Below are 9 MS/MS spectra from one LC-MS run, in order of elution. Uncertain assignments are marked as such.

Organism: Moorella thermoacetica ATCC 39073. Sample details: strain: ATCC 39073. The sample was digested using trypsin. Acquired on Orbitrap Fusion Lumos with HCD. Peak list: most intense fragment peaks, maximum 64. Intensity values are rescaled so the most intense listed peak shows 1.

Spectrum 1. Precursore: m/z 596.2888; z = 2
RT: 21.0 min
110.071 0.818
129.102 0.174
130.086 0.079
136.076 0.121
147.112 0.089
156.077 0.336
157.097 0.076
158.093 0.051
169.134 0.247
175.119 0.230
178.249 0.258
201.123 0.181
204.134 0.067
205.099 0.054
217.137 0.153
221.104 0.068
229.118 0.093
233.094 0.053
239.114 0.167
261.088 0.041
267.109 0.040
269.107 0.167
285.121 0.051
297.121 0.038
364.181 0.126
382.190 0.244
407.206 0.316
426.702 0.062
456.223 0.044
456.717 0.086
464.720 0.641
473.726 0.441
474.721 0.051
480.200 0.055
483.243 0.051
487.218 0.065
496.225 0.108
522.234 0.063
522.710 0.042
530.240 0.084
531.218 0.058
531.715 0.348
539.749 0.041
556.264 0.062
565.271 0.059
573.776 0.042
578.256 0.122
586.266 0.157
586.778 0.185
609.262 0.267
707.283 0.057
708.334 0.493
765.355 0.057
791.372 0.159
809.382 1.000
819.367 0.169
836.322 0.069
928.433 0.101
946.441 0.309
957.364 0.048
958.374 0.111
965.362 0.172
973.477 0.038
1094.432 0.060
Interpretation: LMHTVSDTMR as its M+1 isotope [0.99]
Theoretical neutral mass: 1189.5584 Da
Backbone bonds with an ion: 7 of 9
Fragment annotation: imm. H 110.071 | y1-NH3 158.093 | y1 175.119 | int TV 201.123 | int TM-CO 205.099 | a2 217.137 | int HT-H2O 221.104 | int TM 233.094 | int HT 239.114 | int MH 269.107 | b3-H2O 364.181 | b3 382.190 | y3 407.206 | y8-H2O++ 464.720 | y8++ 473.726 | b4 483.243 | y4 522.234 | y9-H2O++ 530.240 | parent-H2O++ 586.778 | y5 609.262 | y6 708.334 | y7-H2O 791.372 | y7 809.382 | y8-H2O 928.433 | y8 946.441

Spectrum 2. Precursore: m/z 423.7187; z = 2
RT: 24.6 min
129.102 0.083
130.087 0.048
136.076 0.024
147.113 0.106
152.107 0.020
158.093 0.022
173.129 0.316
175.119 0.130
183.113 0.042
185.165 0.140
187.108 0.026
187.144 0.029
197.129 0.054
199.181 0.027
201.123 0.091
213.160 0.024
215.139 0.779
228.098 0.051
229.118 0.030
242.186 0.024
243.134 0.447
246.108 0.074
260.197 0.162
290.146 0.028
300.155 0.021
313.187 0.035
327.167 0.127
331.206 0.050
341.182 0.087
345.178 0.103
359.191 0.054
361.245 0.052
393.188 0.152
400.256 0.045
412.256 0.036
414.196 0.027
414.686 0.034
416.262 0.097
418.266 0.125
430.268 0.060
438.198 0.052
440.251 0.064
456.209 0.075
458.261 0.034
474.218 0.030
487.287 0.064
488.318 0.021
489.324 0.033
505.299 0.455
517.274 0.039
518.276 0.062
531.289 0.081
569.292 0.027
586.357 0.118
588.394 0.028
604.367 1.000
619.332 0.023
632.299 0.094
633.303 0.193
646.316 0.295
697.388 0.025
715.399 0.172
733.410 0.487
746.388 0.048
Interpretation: SLDDLQR [0.65]
Fragment annotation: y1-NH3 158.093 | a2 173.129 | y1 175.119 | b2-H2O 183.113 | b2 201.123 | y3 416.262 | y4 531.289 | y5 646.316

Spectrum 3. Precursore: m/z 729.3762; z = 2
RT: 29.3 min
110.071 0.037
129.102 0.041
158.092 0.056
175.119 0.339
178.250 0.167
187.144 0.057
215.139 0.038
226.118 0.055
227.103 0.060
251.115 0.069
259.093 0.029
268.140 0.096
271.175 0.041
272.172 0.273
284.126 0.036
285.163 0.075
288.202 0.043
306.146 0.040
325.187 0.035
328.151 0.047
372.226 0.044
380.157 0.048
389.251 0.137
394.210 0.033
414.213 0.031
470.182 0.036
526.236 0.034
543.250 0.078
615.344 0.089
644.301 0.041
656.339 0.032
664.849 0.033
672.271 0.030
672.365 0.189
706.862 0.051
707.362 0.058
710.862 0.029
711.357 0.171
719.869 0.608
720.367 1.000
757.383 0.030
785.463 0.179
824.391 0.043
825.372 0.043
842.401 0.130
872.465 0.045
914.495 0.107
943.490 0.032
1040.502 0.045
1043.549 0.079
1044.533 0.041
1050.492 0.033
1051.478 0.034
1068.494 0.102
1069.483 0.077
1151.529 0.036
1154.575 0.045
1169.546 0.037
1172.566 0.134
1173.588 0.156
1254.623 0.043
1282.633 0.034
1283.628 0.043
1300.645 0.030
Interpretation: QREEELGPETLR as its M+1 isotope [0.99]
Theoretical neutral mass: 1455.7318 Da
Backbone bonds with an ion: 10 of 11
Fragment annotation: y1-NH3 158.092 | y1 175.119 | int TL-CO 187.144 | int TL 215.139 | int PE 227.103 | int EE 259.093 | b2-NH3 268.140 | y2-NH3 271.175 | int GPE 284.126 | b2 285.163 | y2 288.202 | int PET 328.151 | y3-NH3 372.226 | y3 389.251 | b3 414.213 | b9-NH3++ 526.236 | b4 543.250 | y5 615.344 | y11-NH3++ 656.339 | y11++ 664.849 | y6 672.365 | parent-H2O++ 719.869 | parent-NH3++ 720.367 | y7 785.463 | b7-H2O 824.391 | b7-NH3 825.372 | b7 842.401 | y8 914.495 | a9 1040.502 | y9 1043.549 | b9-H2O 1050.492 | b9-NH3 1051.478 | b9 1068.494 | b10-H2O 1151.529 | y10-H2O 1154.575 | b10 1169.546 | y10 1172.566 | b11 1282.633 | b11 M+1 1283.628

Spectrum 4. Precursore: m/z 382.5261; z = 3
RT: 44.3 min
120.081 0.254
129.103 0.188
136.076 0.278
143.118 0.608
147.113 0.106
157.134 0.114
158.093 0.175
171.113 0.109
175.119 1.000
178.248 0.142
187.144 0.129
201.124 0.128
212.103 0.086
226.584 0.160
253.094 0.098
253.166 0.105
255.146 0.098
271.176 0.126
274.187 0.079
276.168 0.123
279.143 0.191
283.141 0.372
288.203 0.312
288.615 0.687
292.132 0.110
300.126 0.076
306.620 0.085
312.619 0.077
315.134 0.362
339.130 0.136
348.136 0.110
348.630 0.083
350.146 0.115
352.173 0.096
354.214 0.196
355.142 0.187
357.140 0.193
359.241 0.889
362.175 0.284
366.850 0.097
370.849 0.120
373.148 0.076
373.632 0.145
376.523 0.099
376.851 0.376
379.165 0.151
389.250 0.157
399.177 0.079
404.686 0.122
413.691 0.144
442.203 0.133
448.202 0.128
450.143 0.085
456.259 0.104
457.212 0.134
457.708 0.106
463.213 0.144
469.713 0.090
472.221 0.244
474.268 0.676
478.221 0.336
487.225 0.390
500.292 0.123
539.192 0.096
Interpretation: KFSLDQITR + a calcium ion in place of two protons (+37.947 Da) (site open) [0.90]
Fragment annotation: imm. F 120.081 | y1-NH3 158.093 | y1 175.119 | b2 276.168 | b5-NH3++ 306.620 | b5++ 315.134 | parent-H2O+++ 376.523 | parent-NH3+++ 376.851 | b6++ 379.165 | y3 389.250

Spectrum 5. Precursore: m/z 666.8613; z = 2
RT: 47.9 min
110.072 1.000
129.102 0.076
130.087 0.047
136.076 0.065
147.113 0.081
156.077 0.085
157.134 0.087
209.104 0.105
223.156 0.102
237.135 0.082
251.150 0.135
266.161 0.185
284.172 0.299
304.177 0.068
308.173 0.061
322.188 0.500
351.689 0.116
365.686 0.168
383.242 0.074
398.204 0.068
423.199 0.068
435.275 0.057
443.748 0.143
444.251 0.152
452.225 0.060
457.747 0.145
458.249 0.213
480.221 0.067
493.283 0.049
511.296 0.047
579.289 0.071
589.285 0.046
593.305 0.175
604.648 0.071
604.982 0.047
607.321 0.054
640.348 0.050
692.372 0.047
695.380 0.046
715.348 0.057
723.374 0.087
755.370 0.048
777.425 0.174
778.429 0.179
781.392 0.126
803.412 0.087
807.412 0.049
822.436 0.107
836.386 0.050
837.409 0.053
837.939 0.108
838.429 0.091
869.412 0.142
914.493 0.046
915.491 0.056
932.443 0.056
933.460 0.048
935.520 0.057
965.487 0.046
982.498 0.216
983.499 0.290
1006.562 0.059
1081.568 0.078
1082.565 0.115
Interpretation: PTQAIVGAEFATK [0.85]
Theoretical neutral mass: 1331.7085 Da
Backbone bonds with an ion: 5 of 12
Fragment annotation: y1-H2O 129.102 | y1-NH3 130.087 | y1 147.113 | b4 398.204 | b5-H2O 493.283 | b5 511.296 | y7 723.374 | y8 822.436 | y9 935.520 | y10 1006.562

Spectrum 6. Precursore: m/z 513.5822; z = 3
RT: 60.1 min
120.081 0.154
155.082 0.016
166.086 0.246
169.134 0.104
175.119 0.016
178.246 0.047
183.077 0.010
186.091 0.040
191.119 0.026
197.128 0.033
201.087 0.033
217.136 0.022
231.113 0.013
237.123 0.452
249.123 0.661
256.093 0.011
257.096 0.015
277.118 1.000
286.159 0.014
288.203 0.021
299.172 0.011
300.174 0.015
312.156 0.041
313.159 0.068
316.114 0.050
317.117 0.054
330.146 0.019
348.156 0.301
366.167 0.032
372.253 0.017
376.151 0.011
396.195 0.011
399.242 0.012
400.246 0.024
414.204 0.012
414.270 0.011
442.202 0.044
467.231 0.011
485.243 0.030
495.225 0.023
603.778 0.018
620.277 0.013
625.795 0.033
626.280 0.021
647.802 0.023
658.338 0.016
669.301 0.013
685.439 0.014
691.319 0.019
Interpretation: unassigned

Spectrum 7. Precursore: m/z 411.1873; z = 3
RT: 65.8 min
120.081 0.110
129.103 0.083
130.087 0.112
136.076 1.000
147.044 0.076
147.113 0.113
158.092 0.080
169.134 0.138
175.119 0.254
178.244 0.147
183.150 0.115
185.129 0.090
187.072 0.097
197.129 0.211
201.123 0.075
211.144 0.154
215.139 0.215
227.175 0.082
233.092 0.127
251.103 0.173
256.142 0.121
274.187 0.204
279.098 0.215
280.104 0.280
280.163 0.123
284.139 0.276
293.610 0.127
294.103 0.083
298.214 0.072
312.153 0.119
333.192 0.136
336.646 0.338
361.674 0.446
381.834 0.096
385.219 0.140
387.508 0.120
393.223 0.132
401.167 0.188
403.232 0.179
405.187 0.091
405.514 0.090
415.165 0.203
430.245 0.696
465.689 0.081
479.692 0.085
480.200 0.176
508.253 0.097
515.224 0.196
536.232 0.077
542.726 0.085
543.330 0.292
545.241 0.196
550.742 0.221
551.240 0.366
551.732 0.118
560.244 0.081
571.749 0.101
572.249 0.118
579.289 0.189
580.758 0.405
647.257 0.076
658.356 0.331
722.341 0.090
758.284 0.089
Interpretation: AAFQMIEEVR, carrying a calcium ion in place of two protons (+37.947 Da) at an undetermined site [0.90]
Source protein: Putative K(+)-stimulated pyrophosphate-energized sodium pump 1 (hppA1, Q2RIS7)
Protein positions: 518-527
Protein's organism: Moorella thermoacetica
Fragment annotation: imm. F 120.081 | y1-NH3 158.092 | y1 175.119 | y2 274.187 | y3-H2O 385.219 | y9+++ 387.508 | y3 403.232 | parent-H2O+++ 405.187 | parent-NH3+++ 405.514 | y8-H2O++ 536.232 | y8++ 545.241 | y9-H2O++ 571.749 | y9-NH3++ 572.249 | y9++ 580.758

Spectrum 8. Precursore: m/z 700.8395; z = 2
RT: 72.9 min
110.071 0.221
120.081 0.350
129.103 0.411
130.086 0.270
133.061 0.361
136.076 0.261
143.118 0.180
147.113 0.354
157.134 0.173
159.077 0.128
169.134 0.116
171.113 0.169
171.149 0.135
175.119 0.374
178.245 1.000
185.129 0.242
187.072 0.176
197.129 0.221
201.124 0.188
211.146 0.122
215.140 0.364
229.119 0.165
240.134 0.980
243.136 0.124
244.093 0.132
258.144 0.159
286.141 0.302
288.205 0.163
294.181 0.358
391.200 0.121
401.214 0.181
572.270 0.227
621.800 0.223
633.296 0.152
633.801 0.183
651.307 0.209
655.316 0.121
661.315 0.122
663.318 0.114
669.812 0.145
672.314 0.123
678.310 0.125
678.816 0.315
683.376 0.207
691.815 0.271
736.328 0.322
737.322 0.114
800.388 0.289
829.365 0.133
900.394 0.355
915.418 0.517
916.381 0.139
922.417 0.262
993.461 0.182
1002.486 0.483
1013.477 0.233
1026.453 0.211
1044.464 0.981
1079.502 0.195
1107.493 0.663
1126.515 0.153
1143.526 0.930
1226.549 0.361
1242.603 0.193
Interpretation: GTVVEDAVEANFK and a sodium ion in place of a proton (+21.982 Da), position not fixed by the fragments [0.90]
Fragment annotation: imm. F 120.081 | y1-H2O 129.103 | y1-NH3 130.086 | int AV-CO 143.118 | y1 147.113 | b2 159.077 | int AV 171.113 | int DA 187.072 | int TV 201.124 | int VE 229.119 | b3-H2O 240.134 | b3 258.144 | int DAV 286.141 | y2 294.181 | y3-NH3 391.200 | y10++ 572.270 | y11++ 621.800 | y12-H2O++ 663.318 | b7 672.314 | y7 800.388 | y8 915.418 | b9 922.417 | b10 993.461 | y9-H2O 1026.453 | y9 1044.464 | a11 1079.502 | b11 1107.493 | y10-NH3 1126.515 | y10 1143.526 | y11 1242.603

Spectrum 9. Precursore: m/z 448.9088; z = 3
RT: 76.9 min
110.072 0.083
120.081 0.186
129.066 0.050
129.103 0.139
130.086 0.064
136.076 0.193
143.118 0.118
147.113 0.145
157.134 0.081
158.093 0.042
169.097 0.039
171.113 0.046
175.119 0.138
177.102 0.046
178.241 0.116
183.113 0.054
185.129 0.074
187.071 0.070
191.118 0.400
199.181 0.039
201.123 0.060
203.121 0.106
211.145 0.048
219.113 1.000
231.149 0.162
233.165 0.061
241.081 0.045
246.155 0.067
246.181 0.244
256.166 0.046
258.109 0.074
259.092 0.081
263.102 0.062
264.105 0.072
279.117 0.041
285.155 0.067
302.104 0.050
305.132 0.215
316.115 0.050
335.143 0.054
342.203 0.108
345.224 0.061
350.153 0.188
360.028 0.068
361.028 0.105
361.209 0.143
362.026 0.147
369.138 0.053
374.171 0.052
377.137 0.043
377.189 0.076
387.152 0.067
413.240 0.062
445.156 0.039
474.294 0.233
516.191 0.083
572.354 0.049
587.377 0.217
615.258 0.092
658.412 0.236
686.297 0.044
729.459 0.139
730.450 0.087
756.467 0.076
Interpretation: AGEEEVAALIDVK as its M+1 isotope [0.99]
Theoretical neutral mass: 1342.6980 Da
Backbone bonds with an ion: 11 of 12
Fragment annotation: b2 129.066 | y1-H2O 129.103 | y1-NH3 130.086 | y1 147.113 | y2 246.181 | int AAL 256.166 | b3 258.109 | int GEE 316.115 | int LID 342.203 | y3 361.209 | b4-H2O 369.138 | b4 387.152 | int ALID 413.240 | int GEEE 445.156 | y4 474.294 | b5 516.191 | y5 587.377 | b6 615.258 | y6 658.412 | b7 686.297 | y7 729.459